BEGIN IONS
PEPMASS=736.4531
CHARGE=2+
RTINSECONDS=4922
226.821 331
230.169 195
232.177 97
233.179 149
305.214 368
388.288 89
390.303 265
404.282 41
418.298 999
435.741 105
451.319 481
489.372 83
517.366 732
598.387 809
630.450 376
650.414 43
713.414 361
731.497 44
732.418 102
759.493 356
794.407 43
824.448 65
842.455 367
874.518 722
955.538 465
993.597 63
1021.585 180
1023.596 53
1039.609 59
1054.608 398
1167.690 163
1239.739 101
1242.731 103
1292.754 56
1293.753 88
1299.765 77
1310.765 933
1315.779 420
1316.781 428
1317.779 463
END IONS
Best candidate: (+304.21)-LVLEDFK(+304.21)
How sure: 99%
Mods: a TMTpro tag on the N-terminus and a TMTpro tag on K7 | Formula: C57[13C]14H116N10[15N]4O18 | Monoisotopic mass: 1470.8943 Da | Precursor mass error: -1.8 ppm | Backbone bonds with an ion: 6 of 6 | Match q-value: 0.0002 | From protein: Cytochrome C biogenesis protein (B9G79_08135, A0A1Z3N7T3) | Position in protein: 115-121
Explained peaks: tag ion (305.214), a1+ (390.303), b1+ (418.298), y1+ (451.319), a2+ (489.372), b2+ (517.366), y2+ (598.387), b3+ (630.450), y3+ (713.414), a4+ (731.497), b4+ (759.493), y4-H2O+ (824.448), y4+ (842.455), b5+ (874.518), y5+ (955.538), a6+ (993.597), b6+ (1021.585), y6+ (1054.608)

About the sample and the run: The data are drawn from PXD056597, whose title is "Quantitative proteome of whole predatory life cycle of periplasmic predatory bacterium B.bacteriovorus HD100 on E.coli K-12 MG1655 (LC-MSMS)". In terms of species, the sample is from Bdellovibrio bacteriovorus HD100. Recorded for this sample: strain: HD100 and K-12 MG1655; material: cell pellet; genotype: wild type; medium: Ca/HEPES buffer. Protease for the digest: trypsin. Instrument = Orbitrap Fusion Lumos.